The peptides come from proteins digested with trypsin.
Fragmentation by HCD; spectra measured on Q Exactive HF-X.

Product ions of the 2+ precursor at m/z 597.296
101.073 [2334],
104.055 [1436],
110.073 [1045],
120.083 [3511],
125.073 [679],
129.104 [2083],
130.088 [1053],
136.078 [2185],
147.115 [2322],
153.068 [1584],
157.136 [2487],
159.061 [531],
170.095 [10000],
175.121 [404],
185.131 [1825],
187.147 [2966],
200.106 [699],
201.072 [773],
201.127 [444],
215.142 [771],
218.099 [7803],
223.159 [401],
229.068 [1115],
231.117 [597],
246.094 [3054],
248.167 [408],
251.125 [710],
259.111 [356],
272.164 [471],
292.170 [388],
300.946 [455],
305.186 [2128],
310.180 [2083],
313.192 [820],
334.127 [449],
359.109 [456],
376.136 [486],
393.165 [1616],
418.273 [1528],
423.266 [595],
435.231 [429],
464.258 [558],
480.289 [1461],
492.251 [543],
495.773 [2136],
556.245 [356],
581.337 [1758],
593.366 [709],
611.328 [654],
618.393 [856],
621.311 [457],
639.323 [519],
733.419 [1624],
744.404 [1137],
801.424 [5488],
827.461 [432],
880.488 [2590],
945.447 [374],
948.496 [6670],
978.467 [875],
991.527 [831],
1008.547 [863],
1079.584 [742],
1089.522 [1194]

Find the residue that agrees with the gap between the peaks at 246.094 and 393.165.
The gap amounts to 147.071; the matching residue is phenylalanine (F) at residue mass 147.068.

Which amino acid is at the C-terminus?
That is lysine (K).

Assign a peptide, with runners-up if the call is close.
NMFGYTGLYK
Match confidence: 99%
Other candidates: -

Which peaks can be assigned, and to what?
a2 = 218.099 | y8 = 948.496 | y7 = 801.424 | imm(F) = 120.083 | b2 = 246.094 | y1 = 147.115 | imm(Y) = 136.078 | y1-H2O = 129.104 | y2 = 310.180 | y5 = 581.337 | b3 = 393.165 | y4 = 480.289 | imm(M) = 104.055 | y6 = 744.404 | b2-NH3 = 229.068 | y1-NH3 = 130.088 | y3 = 423.266 | b3-NH3 = 376.136 | internal TGL = 272.164 | internal YTGL = 435.231 | y2-H2O = 292.170
Further peaks fit a co-eluting peptide: LAQFDSIIGTK/2 at m/z 596.84, with b2 = 185.131 | y3 = 305.186 | b3 = 313.192 | y4 = 418.273 | y6 = 618.393 | y7 = 733.419 | y8 = 880.488 | y9 = 1008.547 | y10 = 1079.584